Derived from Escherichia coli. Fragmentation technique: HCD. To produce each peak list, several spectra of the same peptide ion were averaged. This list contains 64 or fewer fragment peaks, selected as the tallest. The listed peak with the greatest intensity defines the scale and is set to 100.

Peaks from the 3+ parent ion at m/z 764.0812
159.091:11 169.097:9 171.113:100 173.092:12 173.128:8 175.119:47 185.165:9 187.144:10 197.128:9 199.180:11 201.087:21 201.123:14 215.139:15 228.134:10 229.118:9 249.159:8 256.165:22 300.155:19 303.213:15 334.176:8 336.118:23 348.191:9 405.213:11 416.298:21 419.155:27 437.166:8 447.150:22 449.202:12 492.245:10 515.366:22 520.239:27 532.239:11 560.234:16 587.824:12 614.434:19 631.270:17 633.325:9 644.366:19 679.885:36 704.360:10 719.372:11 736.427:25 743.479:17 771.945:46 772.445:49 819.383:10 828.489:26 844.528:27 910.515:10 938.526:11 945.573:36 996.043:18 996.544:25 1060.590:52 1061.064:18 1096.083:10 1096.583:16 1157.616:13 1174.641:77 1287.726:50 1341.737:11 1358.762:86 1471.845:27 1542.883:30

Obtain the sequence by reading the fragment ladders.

Given a precursor m/z of 764.0812 and a charge of 3+, the neutral mass equals 2289.222 Da.

y ions read from the C-terminal end; the starting point is water plus a proton (19.018):
y1 175.119: +156.101 = R
y2 303.213: +128.094 = K
y3 416.298: +113.085 = L/I
y4 515.366: +99.068 = V
y5 614.434: +99.068 = V
y6 743.479: +129.045 = E
y7 844.528: +101.049 = T
y8 945.573: +101.045 = T
y9 1060.590: +115.017 = D
y10 1174.641: +114.051 = N
y11 1287.726: +113.085 = L/I
y12 1358.762: +71.036 = A
y13 1471.845: +113.083 = L/I
y14 1542.883: +71.038 = A
The last y ion falls 747.35 short of MH+, which corresponds to a gap (residues unknown)

The b-ion series, read from the N-terminus, with a start of 1.007 (one proton):
b2 171.113: +170.106 = perhaps A + V, or G + L/I (order unknown)
b3 300.155: +129.042 = E
b(n) 819.383: +519.228 = a gap (residues unknown)

From b 300.155, y 1542.883 and the neutral mass: 448.20 = a gap (residues unknown)

From these steps alone: (170.106 Da)E(448.20 Da)ALALNDTTEVVLKR. Read L as L or I.

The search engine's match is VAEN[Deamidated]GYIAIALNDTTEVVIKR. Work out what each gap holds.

Gap 170.106 -> VA (170.106)
Gap 448.20 -> N[Deamidated]GYI (448.196)
Total: 2289.222 Da calculated, 2289.222 Da from the precursor.

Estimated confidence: 99%
Fragment ions: 175.119 is y1; 303.213 is y2; 416.298 is y3; 515.366 is y4; 614.434 is y5; 743.479 is y6; 844.528 is y7; 945.573 is y8; 1060.590 is y9; 1174.641 is y10; 587.824 is y10++; 1287.726 is y11; 644.366 is y11++; 1358.762 is y12; 679.885 is y12++; 1471.845 is y13; 736.427 is y13++; 1542.883 is y14; 771.945 is y14++; 828.489 is y15++; 938.526 is y17++; 996.043 is y18++; 1096.083 is y20++; 171.113 is b2; 300.155 is b3; 819.383 is b8; 1157.616 is y10-NH3; 1341.737 is y12-NH3; 173.092 is internal AE-CO; 201.087 is internal AE; 201.123 is internal EV-CO; 228.134 is internal LN; 229.118 is internal EV; 256.165 is internal AIA; 334.176 is internal GYI; 336.118 is internal N[Deamidated]GY; 348.191 is internal YIA; 405.213 is internal GYIA; 449.202 is internal N[Deamidated]GYI; 772.445 is y14++ M+1; 996.544 is y18++ M+1; 1096.583 is y20++ M+1